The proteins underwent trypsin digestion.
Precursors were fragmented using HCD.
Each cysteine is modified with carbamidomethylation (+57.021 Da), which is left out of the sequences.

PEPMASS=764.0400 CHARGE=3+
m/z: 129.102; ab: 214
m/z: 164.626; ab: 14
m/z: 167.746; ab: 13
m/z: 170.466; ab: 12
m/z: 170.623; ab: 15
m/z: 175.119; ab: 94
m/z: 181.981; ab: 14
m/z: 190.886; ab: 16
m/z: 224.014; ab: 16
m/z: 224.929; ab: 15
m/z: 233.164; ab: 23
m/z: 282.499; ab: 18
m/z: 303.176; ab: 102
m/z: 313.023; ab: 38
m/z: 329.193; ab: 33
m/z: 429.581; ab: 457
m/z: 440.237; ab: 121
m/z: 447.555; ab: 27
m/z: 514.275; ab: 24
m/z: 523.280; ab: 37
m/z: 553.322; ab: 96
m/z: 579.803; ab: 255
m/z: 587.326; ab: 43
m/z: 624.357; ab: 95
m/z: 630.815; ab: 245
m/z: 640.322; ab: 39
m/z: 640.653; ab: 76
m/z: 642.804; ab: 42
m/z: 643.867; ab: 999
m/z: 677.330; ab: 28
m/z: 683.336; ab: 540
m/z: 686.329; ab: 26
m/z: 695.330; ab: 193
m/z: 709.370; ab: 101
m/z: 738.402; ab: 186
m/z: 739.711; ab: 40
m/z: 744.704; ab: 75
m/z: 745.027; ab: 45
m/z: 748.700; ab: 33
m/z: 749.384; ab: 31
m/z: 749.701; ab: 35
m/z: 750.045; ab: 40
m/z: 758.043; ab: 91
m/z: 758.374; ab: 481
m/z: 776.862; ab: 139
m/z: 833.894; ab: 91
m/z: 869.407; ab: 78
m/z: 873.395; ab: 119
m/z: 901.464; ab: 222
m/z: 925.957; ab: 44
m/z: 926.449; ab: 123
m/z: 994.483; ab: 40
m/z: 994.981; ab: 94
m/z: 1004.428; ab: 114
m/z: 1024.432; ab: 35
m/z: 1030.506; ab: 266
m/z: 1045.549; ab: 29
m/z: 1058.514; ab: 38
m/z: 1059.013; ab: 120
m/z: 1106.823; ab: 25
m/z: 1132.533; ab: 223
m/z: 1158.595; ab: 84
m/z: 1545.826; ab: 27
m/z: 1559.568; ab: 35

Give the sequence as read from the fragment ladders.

Precursor m/z 764.0400 at 3+ works out to 2289.098 Da neutral mass.

Beginning at water plus a proton (19.018), read the y ions from the C-terminus:
y1 175.119: +156.101 = R
y2 303.176: +128.057 = Q
y3 440.237: +137.061 = H
y4 553.322: +113.085 = L/I
y5 624.357: +71.035 = A
y6 738.402: +114.045 = N
y7 901.464: +163.062 = Y
y8 1030.506: +129.042 = E
y9 1158.595: +128.089 = K
What remains between the final y ion and the whole peptide (MH+)? 1131.51 = an unresolved gap

From the N-terminus, the b series, with one proton (1.007) as its origin:
b? 873.395: +872.388 = an unresolved gap
b? 1004.428: +131.033 = M
b? 1132.533: +128.105 = K

Partial sequence: (872.388 Da)MKKEYNALHQR. L stands for leucine or isoleucine, which have the same mass.

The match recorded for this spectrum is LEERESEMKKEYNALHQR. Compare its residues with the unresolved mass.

LEERESE weighs 872.388, for the gap of 872.388.
The peptide's calculated mass is 2289.117 Da.

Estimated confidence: 0.90
Interpreted peaks:
175.119 → y1+
303.176 → y2+
440.237 → y3+
553.322 → y4+
579.803 → y9++
624.357 → y5+
630.815 → b10++
640.322 → y15+++
640.653 → y15+++ iso1
683.336 → y16+++
686.329 → b11-H2O++
695.330 → b11++
709.370 → y11++
738.402 → y6+
758.043 → precursor-H2O+++
758.374 → precursor-NH3+++
776.862 → b12++
833.894 → b13++
869.407 → b14++
873.395 → b7+
901.464 → y7+
925.957 → b15++
994.483 → b16++
994.981 → b16++ iso1
1004.428 → b8+
1030.506 → y8+
1058.514 → b17++
1132.533 → b9+
1158.595 → y9+